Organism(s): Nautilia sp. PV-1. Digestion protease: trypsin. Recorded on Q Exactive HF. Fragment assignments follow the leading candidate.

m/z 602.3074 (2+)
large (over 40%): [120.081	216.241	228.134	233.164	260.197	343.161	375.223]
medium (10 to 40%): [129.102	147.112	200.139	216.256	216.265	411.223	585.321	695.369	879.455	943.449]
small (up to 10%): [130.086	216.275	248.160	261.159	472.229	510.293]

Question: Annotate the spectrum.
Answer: {"120.08": "imm. F", "129.10": "y1-18", "130.09": "y1-17", "147.11": "y1", "200.14": "QV-28 internal", "228.13": "QV internal", "233.16": "a2", "248.16": "y2", "261.16": "b2", "411.22": "y3", "472.23": "y8(2+)", "510.29": "y4", "695.37": "y6", "879.46": "y8-64", "943.45": "y8"}

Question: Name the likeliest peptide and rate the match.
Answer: {"FITM[+15.9949]GQVYTK": "99%"}

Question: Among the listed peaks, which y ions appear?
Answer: y1, y2, y3, y4, y6 and y8.

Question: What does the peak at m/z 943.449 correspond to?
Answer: The ion at m/z 943.449 is y8, corresponding to the last 8 residues (TMGQVYTK), charge 1+.